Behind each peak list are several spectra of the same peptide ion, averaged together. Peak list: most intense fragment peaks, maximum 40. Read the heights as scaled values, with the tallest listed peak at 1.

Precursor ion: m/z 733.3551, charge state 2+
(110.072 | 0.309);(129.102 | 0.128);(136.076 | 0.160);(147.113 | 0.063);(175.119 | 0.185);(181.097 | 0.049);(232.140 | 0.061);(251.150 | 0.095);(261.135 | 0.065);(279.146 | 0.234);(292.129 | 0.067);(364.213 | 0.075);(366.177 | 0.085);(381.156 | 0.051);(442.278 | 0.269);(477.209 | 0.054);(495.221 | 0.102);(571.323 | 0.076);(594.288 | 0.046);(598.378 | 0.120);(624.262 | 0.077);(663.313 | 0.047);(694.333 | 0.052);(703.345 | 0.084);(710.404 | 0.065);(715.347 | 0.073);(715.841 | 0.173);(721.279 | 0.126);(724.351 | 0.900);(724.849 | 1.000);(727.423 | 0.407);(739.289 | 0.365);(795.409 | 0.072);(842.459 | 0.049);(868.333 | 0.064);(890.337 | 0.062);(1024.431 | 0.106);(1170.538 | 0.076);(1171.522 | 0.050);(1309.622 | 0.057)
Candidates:
- [Formyl]-IHSEEDERPIGR [99%]
PTMs: formylation on the N-terminus; Chemical formula: C60H96N20O23; Calculated mass: 1464.6957 Da; Intensity explained: 79%; Organism: Escherichia coli
Labelled peaks:
(110.072 | 0.309) immonium H;(129.102 | 0.128) ?;(136.076 | 0.160) ?;(147.113 | 0.063) ?;(175.119 | 0.185) y1;(181.097 | 0.049) ?;(232.140 | 0.061) y2;(251.150 | 0.095) a2;(261.135 | 0.065) b2-H2O;(279.146 | 0.234) b2;(292.129 | 0.067) ?;(364.213 | 0.075) y6^2+;(366.177 | 0.085) b3;(381.156 | 0.051) ?;(442.278 | 0.269) y4;(477.209 | 0.054) b4-H2O;(495.221 | 0.102) b4;(571.323 | 0.076) ?;(594.288 | 0.046) y10^2+;(598.378 | 0.120) y5;(624.262 | 0.077) b5;(663.313 | 0.047) ?;(694.333 | 0.052) ?;(703.345 | 0.084) ?;(710.404 | 0.065) ?;(715.347 | 0.073) ?;(715.841 | 0.173) ?;(721.279 | 0.126) b6-H2O;(724.351 | 0.900) p-H2O^2+;(724.849 | 1.000) p-NH3^2+;(727.423 | 0.407) y6;(739.289 | 0.365) b6;(795.409 | 0.072) ?;(842.459 | 0.049) ?;(868.333 | 0.064) b7;(890.337 | 0.062) ?;(1024.431 | 0.106) b8;(1170.538 | 0.076) y10-NH3;(1171.522 | 0.050) y10-NH3 isotope;(1309.622 | 0.057) ?

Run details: The analysed material came from Escherichia coli. The technique used to fragment the peptides was HCD.